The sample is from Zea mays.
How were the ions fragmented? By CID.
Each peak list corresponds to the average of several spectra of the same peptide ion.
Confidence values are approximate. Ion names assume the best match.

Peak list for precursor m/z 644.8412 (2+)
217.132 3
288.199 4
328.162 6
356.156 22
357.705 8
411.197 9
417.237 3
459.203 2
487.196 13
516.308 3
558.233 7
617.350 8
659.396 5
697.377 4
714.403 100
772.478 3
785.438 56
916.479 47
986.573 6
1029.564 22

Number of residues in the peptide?
Number of residues: 11.

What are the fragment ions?
288.199 y2; 356.156 b3-NH3; 357.705 y6++; 417.237 y3; 487.196 b4-NH3; 516.308 y4; 558.233 b5-NH3; 617.350 y5; 697.377 y6-NH3; 714.403 y6; 785.438 y7; 916.479 y8; 1029.564 y9

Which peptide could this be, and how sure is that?
QMIMAPTVELR
P(correct): 99%

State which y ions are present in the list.
y2, y3, y4, y5, y6, y7, y8 and y9.

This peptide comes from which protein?
Pyruvate, phosphate dikinase 2 (PPDK2, Q42368), residues 588 to 598.

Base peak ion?
The peak at m/z 714.403 is y6: the last 6 residues (PTVELR), charge 1+.